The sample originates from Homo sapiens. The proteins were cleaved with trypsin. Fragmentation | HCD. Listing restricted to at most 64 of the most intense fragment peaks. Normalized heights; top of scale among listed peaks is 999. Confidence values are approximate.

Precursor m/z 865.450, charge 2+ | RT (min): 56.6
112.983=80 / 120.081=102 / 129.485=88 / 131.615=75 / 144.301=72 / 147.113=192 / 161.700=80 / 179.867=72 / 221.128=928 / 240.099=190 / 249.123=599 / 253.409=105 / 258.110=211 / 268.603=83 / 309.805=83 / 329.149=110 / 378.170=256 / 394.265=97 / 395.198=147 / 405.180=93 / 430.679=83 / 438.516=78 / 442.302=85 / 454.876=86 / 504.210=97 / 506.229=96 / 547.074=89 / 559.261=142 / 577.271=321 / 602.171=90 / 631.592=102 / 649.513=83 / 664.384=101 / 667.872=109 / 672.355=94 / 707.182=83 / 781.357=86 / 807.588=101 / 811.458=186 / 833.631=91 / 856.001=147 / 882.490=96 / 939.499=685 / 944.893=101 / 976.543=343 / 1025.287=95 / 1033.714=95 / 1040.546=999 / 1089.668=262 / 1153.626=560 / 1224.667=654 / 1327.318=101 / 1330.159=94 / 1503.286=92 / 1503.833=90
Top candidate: TFEQALTGAFM[Oxidation]SAVIK (probable)
PTMs: oxidation on M11
Formula: C78H124N18O24S
Bond coverage: 8 of 15
From protein: Transformation/transcription domain-associated protein (TRRAP, Q9Y4A5)
Position in protein: 1017-1032
Organism: Homo sapiens
Residues whose order the peaks leave open: T1-F2, A9-I15
Peak identities: 120.081 F immonium, 147.113 y1, 221.128 a2, 240.099 int EQ-H2O, 249.123 b2, 258.110 int EQ, 329.149 int EQA, 378.170 b3, 405.180 int FEQ, 506.229 b4, 559.261 b5-H2O, 577.271 b5, 667.872 y13-H2O²⁺, 882.490 y8, 939.499 y9, 976.543 y10-CH4SO, 1040.546 y10, 1153.626 y11, 1224.667 y12